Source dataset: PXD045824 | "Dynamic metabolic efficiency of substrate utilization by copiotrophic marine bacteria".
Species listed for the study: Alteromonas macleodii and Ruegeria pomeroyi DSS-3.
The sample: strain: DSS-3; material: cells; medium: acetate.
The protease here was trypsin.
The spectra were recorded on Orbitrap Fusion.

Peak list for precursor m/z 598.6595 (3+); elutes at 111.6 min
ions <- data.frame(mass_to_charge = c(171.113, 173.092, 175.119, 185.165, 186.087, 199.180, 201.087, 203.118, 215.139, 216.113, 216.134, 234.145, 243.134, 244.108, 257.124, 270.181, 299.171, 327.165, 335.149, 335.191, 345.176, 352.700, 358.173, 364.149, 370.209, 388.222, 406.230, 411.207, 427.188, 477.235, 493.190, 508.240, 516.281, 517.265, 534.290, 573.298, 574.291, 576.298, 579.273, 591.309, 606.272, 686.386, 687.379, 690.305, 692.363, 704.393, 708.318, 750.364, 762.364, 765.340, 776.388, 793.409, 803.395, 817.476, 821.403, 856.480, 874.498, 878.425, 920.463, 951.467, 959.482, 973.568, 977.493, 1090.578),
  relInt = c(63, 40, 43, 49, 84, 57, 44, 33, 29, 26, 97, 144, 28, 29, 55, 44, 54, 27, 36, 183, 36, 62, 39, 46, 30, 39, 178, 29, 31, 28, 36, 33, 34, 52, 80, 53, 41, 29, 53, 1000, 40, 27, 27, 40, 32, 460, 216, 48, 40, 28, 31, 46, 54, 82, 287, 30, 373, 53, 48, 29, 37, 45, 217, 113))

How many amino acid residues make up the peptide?
17 residues in total.

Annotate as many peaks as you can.
m/z 234.15: y2+ +SK
m/z 335.19: y3+ +T
m/z 406.23: y4+ +A
m/z 534.29: y5+ +Q
m/z 591.31: y6+ +G
m/z 704.39: y7+ +I
m/z 352.70: y7++
m/z 817.48: y8+ +L
m/z 874.50: y9+ +G
m/z 973.57: y10+ +V
m/z 216.13: b2+ +SK
m/z 345.18: b3+ +E
m/z 173.09: b3++
m/z 508.24: b4+ +Y
m/z 579.27: b5+ +A
m/z 708.32: b6+ +E
m/z 821.40: b7+ +L
m/z 411.21: b7++
m/z 920.46: b8+ +V
m/z 977.49: b9+ +G
m/z 1090.58: b10+ +L
m/z 388.22: y4-H2O+
m/z 516.28: y5-H2O+
m/z 517.27: y5-NH3+
m/z 573.30: y6-H2O+
m/z 686.39: y7-H2O+
m/z 856.48: y9-H2O+
m/z 327.17: b3-H2O+
m/z 690.31: b6-H2O+
m/z 803.40: b7-H2O+
m/z 959.48: b9-H2O+
m/z 793.41: a7+
m/z 171.11: GL internal
m/z 186.09: GQ internal
m/z 201.09: AE internal
m/z 215.14: EL-CO internal
m/z 243.13: EL internal
m/z 257.12: GQA internal
m/z 270.18: LVG internal
m/z 299.17: IGQ internal
m/z 358.17: GQAT internal
m/z 364.15: EYA internal
m/z 370.21: IGQA internal
m/z 477.24: YAEL internal
m/z 493.19: EYAE internal

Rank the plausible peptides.
* SKEYAELVGLIGQATSK: 99%

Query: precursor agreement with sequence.
Theoretical m/z = 598.6596, thus error = -0.2 ppm.

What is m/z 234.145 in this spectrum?
The signal at m/z 234.145 corresponds to y2+, namely the last 2 residues (SK), charge 1+.